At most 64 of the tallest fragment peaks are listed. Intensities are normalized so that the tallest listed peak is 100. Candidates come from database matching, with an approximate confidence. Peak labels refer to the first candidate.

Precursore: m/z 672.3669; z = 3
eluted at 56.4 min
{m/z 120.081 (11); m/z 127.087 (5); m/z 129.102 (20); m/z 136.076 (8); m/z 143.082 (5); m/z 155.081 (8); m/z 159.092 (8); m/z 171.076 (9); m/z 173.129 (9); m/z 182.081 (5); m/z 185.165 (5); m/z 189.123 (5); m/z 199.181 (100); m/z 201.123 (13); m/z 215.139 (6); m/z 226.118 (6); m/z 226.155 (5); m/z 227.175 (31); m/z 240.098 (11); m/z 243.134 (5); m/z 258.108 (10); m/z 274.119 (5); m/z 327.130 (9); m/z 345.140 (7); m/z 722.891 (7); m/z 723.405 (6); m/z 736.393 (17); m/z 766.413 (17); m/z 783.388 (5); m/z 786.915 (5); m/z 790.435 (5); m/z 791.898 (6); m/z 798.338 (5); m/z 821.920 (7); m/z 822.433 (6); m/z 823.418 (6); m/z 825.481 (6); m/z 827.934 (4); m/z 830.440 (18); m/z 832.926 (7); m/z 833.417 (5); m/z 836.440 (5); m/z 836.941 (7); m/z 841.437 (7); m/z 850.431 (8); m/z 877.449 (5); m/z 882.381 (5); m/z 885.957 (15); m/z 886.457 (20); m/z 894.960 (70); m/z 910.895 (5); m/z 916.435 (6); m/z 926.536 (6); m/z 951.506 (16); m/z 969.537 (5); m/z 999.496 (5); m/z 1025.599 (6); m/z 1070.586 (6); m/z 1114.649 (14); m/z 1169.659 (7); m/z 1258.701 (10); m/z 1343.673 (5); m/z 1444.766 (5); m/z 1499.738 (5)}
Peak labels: y2 (189.123); y8 (790.435); y11 (1114.649); y13 (1258.701); y14 (1444.766); y14 2+ (722.891); y15 2+ (766.413); y16 2+ (830.440); y17 2+ (894.960); y18 2+ (951.506); b2 (227.175); y16-NH3 2+ (821.920); y17-H2O 2+ (885.957); y17-NH3 2+ (886.457); a2 (199.181); internal-VT-CO (173.129); internal-VT (201.123); internal-IE-CO (215.139); internal-PK (226.155); internal-EQ-H2O (240.098); internal-IE (243.134); internal-EQ (258.108); internal-SW (274.119); internal-EQS-H2O (327.130); internal-EQS (345.140); immonium W (159.092)
Top hit: IIEQSWGSPKVTKDGVTVA
Certainty: 0.99
PTMs: none; Molecular formula: C90H147N23O29; Precursor mass error: +2.7 ppm; Matched intensity: 63%; Backbone bonds with an ion: 9 of 18; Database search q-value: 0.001; Species: Homo sapiens; Neutral mass: 2014.079 Da; Order taken from the database: G7-S8, P9-V11, T12-T17, V18-A19

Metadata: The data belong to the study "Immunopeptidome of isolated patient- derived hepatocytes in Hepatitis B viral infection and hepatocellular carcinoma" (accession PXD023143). The sample is from Homo sapiens. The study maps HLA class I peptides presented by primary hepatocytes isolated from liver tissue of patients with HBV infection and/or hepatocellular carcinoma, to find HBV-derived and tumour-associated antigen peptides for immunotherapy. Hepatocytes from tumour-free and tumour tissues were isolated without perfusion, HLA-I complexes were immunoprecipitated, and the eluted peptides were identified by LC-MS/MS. Recorded for this sample: extract: HLA-I bound peptides (immunoprecipitation). The samples were not digested with a protease. Fragmentation was carried out by HCD, with Orbitrap Fusion Lumos as the instrument.